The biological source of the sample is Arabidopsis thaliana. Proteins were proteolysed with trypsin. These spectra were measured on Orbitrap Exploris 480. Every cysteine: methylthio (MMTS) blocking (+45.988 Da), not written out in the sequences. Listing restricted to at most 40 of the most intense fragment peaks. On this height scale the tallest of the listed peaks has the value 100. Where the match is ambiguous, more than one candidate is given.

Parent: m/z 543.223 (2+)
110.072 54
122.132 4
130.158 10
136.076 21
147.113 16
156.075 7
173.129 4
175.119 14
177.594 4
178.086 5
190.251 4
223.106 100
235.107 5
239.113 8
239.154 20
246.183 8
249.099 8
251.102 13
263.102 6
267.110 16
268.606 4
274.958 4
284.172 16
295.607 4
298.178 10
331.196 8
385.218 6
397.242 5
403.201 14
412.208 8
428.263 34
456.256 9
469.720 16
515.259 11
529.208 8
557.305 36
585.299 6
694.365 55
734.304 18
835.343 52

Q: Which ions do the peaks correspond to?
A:
ion	m/z
y1	147.113
y2	284.172
y3	385.218
y4	456.256
y5	585.299
y7	835.343
b2	251.102
a2	223.106
internal TH	239.113
imm(H)	110.072
imm(Y)	136.076

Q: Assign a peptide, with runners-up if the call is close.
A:
  SYTCEATHK - very high

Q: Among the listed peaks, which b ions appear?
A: b2.

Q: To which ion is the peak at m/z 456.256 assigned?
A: The annotation at m/z 456.256 is y4, which stands for the last 4 residues (ATHK), charge 1+.